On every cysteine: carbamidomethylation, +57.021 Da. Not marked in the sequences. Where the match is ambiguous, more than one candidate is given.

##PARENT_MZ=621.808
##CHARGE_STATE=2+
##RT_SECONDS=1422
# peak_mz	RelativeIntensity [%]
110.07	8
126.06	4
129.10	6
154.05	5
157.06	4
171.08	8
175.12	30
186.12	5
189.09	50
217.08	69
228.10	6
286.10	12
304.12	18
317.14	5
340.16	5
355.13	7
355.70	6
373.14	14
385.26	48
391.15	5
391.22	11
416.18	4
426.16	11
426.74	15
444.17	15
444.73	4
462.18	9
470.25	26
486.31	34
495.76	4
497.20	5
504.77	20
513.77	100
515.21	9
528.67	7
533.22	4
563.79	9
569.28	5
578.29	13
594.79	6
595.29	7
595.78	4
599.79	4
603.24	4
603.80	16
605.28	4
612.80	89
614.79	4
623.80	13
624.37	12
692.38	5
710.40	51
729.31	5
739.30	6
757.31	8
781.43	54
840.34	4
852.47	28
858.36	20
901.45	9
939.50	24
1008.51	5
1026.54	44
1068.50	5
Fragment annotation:
110.07	H immonium
175.12	y1
189.09	a2
217.08	b2
286.10	b3-H2O
304.12	b3
317.14	int(SSAA)
355.70	y6++
373.14	b4-H2O
385.26	y3
391.15	b4
391.22	y7++
426.74	y8++
444.17	b5-H2O
462.18	b5
470.25	y9++
486.31	y4
504.77	y10-H2O++
513.77	y10++
515.21	b6-H2O
533.22	b6
569.28	y11-H2O++
578.29	y11++
612.80	prec-H2O++
692.38	y6-H2O
710.40	y6
739.30	b8-H2O
757.31	b8
781.43	y7
852.47	y8
858.36	b9
939.50	y9
1026.54	y10
1068.50	b11
Sequence: SESSAASHTPIR, 0.99
Modifications: none
Precursor neutral mass: 1241.601 Da
Residues whose order the peaks leave open: S7-H8, P10-I11

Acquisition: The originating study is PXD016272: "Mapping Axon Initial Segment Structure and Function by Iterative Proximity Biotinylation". Taxon: Rattus norvegicus. Recorded for this sample: strain: Sprague-Dawley; material: primary hippocampal neurons; extract: streptavidin pull-down of biotinylated proteins. Proteolysis: trypsin. Which fragmentation method? HCD.